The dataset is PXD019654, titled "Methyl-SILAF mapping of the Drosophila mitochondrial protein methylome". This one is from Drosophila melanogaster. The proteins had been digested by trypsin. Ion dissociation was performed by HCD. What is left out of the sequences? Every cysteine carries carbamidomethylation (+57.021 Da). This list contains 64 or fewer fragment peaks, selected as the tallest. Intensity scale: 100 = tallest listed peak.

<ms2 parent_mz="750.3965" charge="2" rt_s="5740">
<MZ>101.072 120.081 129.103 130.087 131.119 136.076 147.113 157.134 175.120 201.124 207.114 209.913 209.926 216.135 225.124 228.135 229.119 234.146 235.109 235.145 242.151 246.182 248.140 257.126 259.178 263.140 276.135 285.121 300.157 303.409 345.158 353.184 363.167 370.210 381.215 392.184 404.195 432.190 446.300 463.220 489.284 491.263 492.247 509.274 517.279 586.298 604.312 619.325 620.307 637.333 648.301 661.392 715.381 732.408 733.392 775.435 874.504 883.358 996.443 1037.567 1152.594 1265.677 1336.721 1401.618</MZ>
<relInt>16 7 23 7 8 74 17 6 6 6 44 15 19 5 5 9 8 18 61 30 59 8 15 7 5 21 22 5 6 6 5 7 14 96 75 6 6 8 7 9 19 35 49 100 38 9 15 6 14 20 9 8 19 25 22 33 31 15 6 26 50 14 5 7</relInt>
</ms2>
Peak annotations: y1-H2O 129.103; y1-NH3 130.087; Y immonium 136.076; y1 147.113; a2 207.114; b2 235.109; y2 246.182; internal-AID 300.157; internal-IDY 392.184; y4 446.300; b4 463.220; y6 661.392; y7 775.435; y8 874.504; y9 1037.567; y10 1152.594; y11 1265.677; y12 1336.721
Best candidate: YAIDYVNNTSIVK (99%)
PTMs: none; Calculated mass: 1498.7668 Da; Precursor mass error: +7.8 ppm; Bonds covered: 10 of 12; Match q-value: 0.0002; Protein match: GM14349p (anon-WO0153538.36, Q9VAC1); Position in protein: 329-341; Observed mass: 1498.778 Da; Peptide ends: one end was not made by the enzyme